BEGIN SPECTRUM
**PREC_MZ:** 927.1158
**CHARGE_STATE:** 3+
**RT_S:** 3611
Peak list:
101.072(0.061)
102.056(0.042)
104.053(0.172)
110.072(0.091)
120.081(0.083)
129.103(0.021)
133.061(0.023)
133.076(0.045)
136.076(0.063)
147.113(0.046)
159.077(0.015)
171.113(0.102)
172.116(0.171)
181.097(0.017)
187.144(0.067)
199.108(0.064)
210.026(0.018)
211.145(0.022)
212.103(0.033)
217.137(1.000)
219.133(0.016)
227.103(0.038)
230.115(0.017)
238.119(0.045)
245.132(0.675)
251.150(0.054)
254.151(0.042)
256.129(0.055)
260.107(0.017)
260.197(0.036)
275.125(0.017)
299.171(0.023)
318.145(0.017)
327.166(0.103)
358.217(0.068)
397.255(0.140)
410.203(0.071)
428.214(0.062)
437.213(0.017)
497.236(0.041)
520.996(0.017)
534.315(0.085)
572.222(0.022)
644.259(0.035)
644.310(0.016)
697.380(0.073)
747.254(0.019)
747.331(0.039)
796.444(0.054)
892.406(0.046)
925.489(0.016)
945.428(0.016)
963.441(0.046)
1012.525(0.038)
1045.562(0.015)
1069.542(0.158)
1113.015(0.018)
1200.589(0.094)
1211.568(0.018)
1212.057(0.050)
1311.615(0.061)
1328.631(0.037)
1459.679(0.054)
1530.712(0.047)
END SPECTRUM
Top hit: MILPTGATSFTEAMQMGSEVYHHLK (near certain)
Molecular formula: C122H191N31O37S3
Share of listed intensity explained: 81%
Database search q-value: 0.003
Observed mass: 2778.326 Da
Peak labels:
- 217.137: a2
- 245.132: b2
- 104.053: imm(M)
- 1069.542: y9
- 397.255: y3
- 327.166: internal-PTGA
- 171.113: internal-PT-CO
- 1200.589: y10
- 110.072: imm(H)
- 534.315: y4
- 120.081: imm(F)
- 697.380: y5
- 358.217: b3
- 199.108: internal-PT
- 136.076: imm(Y)
- 428.214: internal-PTGAT
- 101.072: imm(Q)
- 1311.615: y11-NH3
- 256.129: internal-PTG
- 251.150: internal-HL
- 796.444: y6
- 1459.679: y12
- 1530.712: y13
- 147.113: y1
- 238.119: internal-PTG-H2O
- 102.056: imm(E)
- 1012.525: y8
- 1328.631: y11
- 260.197: y2
- 212.103: internal-TGA-H2O
- 211.145: internal-LP
- 129.103: y1-H2O
- 1211.568: y22²⁺
- 181.097: internal-PT-H2O
- 275.125: internal-HH
- 260.107: internal-MQ
- 230.115: internal-TGA
- 945.428: y16-H2O²⁺
- 925.489: y7
- 159.077: internal-TG

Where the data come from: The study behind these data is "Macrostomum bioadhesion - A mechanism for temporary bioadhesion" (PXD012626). Source species: Macrostomum lignano. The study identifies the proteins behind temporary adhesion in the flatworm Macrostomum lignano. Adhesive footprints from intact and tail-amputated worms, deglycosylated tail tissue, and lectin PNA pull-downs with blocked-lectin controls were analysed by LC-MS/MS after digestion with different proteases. Protease for the digest: trypsin. Data were collected with HCD fragmentation on Q Exactive.